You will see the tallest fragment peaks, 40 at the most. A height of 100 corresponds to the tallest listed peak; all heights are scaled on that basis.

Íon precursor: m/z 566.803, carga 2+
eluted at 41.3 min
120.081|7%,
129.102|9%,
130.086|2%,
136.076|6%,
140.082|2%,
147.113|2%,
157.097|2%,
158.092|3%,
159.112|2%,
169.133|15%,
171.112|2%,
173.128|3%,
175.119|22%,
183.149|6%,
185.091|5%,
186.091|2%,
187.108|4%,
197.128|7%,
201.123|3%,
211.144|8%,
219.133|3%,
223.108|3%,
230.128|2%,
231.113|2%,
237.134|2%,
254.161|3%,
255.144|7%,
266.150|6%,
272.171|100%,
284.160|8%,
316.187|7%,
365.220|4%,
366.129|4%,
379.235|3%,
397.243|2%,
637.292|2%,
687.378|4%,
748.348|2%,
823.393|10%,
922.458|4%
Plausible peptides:
  IPVSVSYDPR: firm
Mods: none
Elemental formula: C51H81N13O16
Explained intensity: 77%
Bond coverage: 6 of 9
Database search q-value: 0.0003
Specificity: one end was not made by the enzyme
Identified fragments:
| m/z | ion |
|---|---|
| 175.119 | y1 |
| 272.171 | y2 |
| 637.292 | y5 |
| 823.393 | y7 |
| 922.458 | y8 |
| 211.144 | b2 |
| 397.243 | b4 |
| 158.092 | y1-NH3 |
| 254.161 | y2-H2O |
| 255.144 | y2-NH3 |
| 379.235 | b4-H2O |
| 183.149 | a2 |
| 159.112 | int(VS-CO) |
| 169.133 | int(PV-CO) |
| 187.108 | int(VS) |
| 197.128 | int(PV) |
| 266.150 | int(PVS-H2O) |
| 284.160 | int(PVS) |
| 366.129 | int(SYD) |
| 136.076 | imm(Y) |

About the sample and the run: The sample: material: conidial surface peptides (trypsin shaving); medium: potato dextrose agar. The protease here was trypsin. Tandem mass spectra were obtained on Q Exactive HF.